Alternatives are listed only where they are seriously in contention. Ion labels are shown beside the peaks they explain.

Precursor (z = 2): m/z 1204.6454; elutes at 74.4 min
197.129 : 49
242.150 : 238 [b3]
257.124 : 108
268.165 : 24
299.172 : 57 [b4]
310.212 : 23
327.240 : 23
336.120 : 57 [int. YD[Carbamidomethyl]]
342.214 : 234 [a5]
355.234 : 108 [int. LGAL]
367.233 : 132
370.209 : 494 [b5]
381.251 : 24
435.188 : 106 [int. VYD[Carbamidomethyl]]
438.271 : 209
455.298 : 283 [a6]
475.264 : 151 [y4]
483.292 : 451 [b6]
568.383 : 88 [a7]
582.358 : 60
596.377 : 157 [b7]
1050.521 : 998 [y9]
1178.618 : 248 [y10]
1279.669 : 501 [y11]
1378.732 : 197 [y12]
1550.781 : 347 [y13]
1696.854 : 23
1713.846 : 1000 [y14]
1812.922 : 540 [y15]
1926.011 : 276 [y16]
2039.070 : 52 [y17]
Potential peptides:
#1 GALGALLVYD[Carbamidomethyl]VTKPTTFENVSR, probability 90%
Theoretical neutral mass: 2407.2747 Da; Mass error: +0.6 ppm; Share of listed intensity explained: 91%; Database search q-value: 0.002; Precursor neutral mass: 2407.276 Da

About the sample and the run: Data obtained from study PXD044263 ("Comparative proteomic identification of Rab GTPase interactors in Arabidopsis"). The biological material was derived from Arabidopsis thaliana. Recorded for this sample: strain: Col-0; material: roots; treatment: naphthyl acetic acid; dose: 5 µM; time: 3 days after treatment (17 days growth); medium: 0.3x Murashige and Skoog, 1% sucrose, liquid; extract: anti-GFP co-immunoprecipitation of crosslinked microsomes. The proteins had been digested by trypsin. Instrument = Q Exactive.